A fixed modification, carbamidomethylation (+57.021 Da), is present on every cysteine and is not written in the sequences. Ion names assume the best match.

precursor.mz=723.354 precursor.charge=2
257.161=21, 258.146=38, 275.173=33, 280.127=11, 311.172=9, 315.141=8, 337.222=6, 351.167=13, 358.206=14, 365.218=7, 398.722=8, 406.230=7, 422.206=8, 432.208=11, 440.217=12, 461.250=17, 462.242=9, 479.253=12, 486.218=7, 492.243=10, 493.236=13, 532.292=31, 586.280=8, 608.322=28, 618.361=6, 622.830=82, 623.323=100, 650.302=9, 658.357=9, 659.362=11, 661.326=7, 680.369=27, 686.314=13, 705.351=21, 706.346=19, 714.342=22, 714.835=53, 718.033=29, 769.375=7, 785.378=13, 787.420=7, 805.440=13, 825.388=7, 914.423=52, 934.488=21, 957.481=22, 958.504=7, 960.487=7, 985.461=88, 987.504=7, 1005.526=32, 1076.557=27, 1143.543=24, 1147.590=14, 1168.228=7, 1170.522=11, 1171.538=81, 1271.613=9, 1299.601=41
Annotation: 257.161 is y2-H2O, 258.146 is y2-NH3, 275.173 is y2, 461.250 is y3, 493.236 is b9^2, 532.292 is y4, 586.280 is b10^2, 623.323 is y10^2, 650.302 is b11^2, 661.326 is y5, 686.314 is b6, 714.342 is p-H2O^2, 714.835 is p-NH3^2, 785.378 is b7, 914.423 is b8, 960.487 is y8, 985.461 is b9, 1143.543 is a10, 1171.538 is b10, 1271.613 is a11, 1299.601 is b11
Putative peptide: AEERAEVEAWQK
Conf.: high
Elemental formula: C62H96N18O22 | Calculated monoisotopic mass: 1444.6947 Da | Matched intensity: 55% | Bond coverage: 8 of 11 | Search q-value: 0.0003 | Source protein: Ribosomal protein S1 family protein (MXAN_3559, Q1D6H1) | Location: 513-524 | Taxon: Myxococcus xanthus | Observed mass: 1444.693 Da | Residues whose order the peaks leave open: A1-E2, E3-R4, A5-E6
Likely co-fragmented peptide: EAPAAAEQTVASTAK (2+), giving 406.230 is y4, 440.217 is b5, 805.440 is y8, 934.488 is y9, 1005.526 is y10, 1076.557 is y11

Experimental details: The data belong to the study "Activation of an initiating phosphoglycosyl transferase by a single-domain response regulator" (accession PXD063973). The sample was obtained from Myxococcus xanthus DK 1622. Recorded for this sample: strain: DK1622 background; material: cells. Enzyme: trypsin. The spectra come from Orbitrap Exploris 480, and fragmentation was by HCD.